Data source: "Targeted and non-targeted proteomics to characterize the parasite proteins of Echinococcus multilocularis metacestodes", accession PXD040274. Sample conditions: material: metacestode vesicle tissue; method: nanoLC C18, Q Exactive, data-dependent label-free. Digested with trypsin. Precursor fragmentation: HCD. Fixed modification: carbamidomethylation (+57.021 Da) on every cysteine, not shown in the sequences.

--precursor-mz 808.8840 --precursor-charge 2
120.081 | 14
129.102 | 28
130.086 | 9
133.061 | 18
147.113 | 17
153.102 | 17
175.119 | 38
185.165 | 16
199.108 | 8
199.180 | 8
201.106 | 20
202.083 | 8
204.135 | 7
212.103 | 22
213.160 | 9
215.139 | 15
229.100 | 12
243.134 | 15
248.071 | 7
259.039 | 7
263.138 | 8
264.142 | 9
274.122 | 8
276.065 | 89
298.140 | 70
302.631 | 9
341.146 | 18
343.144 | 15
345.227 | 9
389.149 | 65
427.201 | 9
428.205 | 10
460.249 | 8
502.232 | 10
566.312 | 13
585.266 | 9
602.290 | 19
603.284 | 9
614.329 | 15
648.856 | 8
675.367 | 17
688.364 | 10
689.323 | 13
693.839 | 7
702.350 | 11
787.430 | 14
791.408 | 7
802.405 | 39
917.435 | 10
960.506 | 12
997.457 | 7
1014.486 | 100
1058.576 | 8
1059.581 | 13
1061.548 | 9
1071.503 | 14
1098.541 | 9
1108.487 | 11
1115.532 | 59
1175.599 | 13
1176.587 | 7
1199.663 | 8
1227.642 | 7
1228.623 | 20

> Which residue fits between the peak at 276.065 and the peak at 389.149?
A gap of 113.084 fits leucine or isoleucine (L/I), residue mass 113.084.

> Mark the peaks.
m/z 175.119: y1 +R
m/z 602.290: y5
m/z 689.323: y6 +S
m/z 802.405: y7 +L
m/z 917.435: y8 +D
m/z 1014.486: y9 +P
m/z 1115.532: y10 +T
m/z 1228.623: y11 +I
m/z 276.065: b2 +DC
m/z 389.149: b3 +L
m/z 502.232: b4 +I
m/z 603.284: b5 +T
m/z 585.266: b5-H2O
m/z 248.071: a2
m/z 199.108: int. TP
m/z 202.083: int. NS
m/z 215.139: int. IT
m/z 274.122: int. CL
m/z 341.146: int. PEN

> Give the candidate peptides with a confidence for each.
DCLITPDLSPENSR
Probability: 99%

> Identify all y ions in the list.
y1, y5, y6, y7, y8, y9, y10 and y11.

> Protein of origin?
FERM central domain (EmuJ_000056100, A0A087VX22), residues 601 to 614.